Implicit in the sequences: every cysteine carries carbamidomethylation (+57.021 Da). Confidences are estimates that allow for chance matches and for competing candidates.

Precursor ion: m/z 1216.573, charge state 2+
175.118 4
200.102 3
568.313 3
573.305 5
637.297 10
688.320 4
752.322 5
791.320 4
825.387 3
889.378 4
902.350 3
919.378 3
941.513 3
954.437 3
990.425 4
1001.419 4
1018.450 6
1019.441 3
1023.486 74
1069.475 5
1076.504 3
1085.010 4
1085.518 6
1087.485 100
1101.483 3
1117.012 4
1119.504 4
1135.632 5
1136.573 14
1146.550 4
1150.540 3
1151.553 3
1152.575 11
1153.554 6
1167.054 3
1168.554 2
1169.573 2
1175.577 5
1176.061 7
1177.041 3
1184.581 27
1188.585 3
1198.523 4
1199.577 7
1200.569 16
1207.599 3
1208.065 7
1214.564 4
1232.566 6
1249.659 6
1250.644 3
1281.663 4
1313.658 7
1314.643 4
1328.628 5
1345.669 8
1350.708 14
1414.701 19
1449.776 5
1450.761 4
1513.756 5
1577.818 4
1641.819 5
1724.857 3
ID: AQWGSNM[+15.9949]QVTLIPTHDSEVM[+15.9949]R
Confidence in the match: 0.99
Modified residues: oxidation on M7 and oxidation on M20; Monoisotopic mass: 2431.1260 Da; Backbone bonds with an ion: 12 of 20; Source protein: Microtubule-associated protein 1B (MAP1B, P46821); Protein's organism: Homo sapiens; Stretches of unproven order: A1-Q2, W3-M7, S17-M20
Ions assigned: y1 175.118; y5 637.297; y6 752.322; y7 889.378; y8 990.425; y9 1087.485; y10 1200.569; y11 1313.658; y12 1414.701; y13 1513.756; y14 1641.819; y19^2+ 1117.012; b2 200.102; b7 791.320; b8 919.378; b9 1018.450; b10 1119.504; b11 1232.566; b12 1345.669; y7-64 825.387; y9-64 1023.486; y9-18 1069.475; y10-64 1136.573; y11-64 1249.659; y12-64 1350.708; y13-64 1449.776; y14-64 1577.818; y15-64 1724.857; b8-17 902.350; b9-64 954.437; b9-17 1001.419; b10-18 1101.483; b11-18 1214.564; b12-64 1281.663; b12-17 1328.628; prec-17^2+ 1208.065

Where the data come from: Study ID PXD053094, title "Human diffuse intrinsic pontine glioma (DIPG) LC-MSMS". The sample under study is from Homo sapiens. Experimental condition: material: anti-Flag immunoprecipitate from whole-cell lysate; extract: Flag affinity pull-down, SDS-PAGE gel bands. Protease: trypsin. Fragmentation was carried out by HCD, with Q Exactive HF as the instrument.